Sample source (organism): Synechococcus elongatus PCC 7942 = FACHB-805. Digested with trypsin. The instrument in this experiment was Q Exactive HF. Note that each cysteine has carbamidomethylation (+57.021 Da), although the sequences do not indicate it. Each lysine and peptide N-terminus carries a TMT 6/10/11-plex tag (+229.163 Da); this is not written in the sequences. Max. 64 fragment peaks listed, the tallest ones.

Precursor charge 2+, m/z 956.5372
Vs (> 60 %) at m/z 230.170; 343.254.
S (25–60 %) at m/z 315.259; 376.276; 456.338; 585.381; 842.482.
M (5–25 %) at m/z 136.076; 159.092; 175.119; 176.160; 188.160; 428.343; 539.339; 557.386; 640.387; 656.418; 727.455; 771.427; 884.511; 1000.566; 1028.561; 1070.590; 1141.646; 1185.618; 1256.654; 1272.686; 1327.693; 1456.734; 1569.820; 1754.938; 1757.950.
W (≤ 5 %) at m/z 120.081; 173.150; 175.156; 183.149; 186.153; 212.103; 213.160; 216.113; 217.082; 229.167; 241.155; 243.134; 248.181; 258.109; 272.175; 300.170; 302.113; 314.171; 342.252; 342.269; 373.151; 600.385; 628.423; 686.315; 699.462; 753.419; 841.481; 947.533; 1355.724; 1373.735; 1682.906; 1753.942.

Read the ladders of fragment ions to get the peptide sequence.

Converting the precursor at m/z 956.5372 (2+) to neutral mass gives 1911.060 Da.

y ladder, read from the C-terminal end, beginning with water plus a proton (19.018):
y1 376.276: +357.258 = K(+229.16)
y2 539.339: +163.063 = Y
y3 640.387: +101.048 = T
y4 771.427: +131.040 = M
y5 884.511: +113.084 = L/I
y6 1070.590: +186.079 = W
y7 1185.618: +115.028 = D
y8 1256.654: +71.036 = A
y9 1327.693: +71.039 = A
y10 1456.734: +129.041 = E
y11 1569.820: +113.086 = L/I
Step from the final y ion to the whole peptide (MH+): 342.25 = L/I with the terminal +229.16

b ladder from the N-terminus, baseline proton = 1.007:
b1 343.254: +342.247 = L/I with the terminal +229.16
b2 456.338: +113.084 = L/I
b3 585.381: +129.043 = E
b4 656.418: +71.037 = A
b5 727.455: +71.037 = A
b6 842.482: +115.027 = D
b7 1028.561: +186.079 = W
b8 1141.646: +113.085 = L/I
b9 1272.686: +131.040 = M
b10 1373.735: +101.049 = T
Difference between MH+ less water and the last b ion: 520.32 = perhaps K(+229.16) + Y (order unknown)

The spectrum matches LIEAADWLMTYK, whose calculated mass is 1911.058 Da. The steps do not tell L from I, so the letters chosen there are not shown by the ladders.

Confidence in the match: very strong
Fragment assignments: 136.076 (imm(Y)); 159.092 (imm(W)); 230.170 (intact tag); 243.134 (internal-IE); 258.109 (internal-AAD); 272.175 (internal-WL-CO); 300.170 (internal-WL); 302.113 (internal-DW); 314.171 (internal-IEA); 315.259 (a1); 343.254 (b1); 373.151 (internal-ADW); 376.276 (y1); 428.343 (a2); 456.338 (b2); 539.339 (y2); 557.386 (a3); 585.381 (b3); 628.423 (a4); 640.387 (y3); 656.418 (b4); 699.462 (a5); 727.455 (b5); 753.419 (y4-H2O); 771.427 (y4); 842.482 (b6); 884.511 (y5); 947.533 (precursor-H2O²⁺); 1000.566 (a7); 1028.561 (b7); 1070.590 (y6); 1141.646 (b8); 1185.618 (y7); 1256.654 (y8); 1272.686 (b9); 1327.693 (y9); 1355.724 (b10-H2O); 1373.735 (b10); 1456.734 (y10); 1569.820 (y11)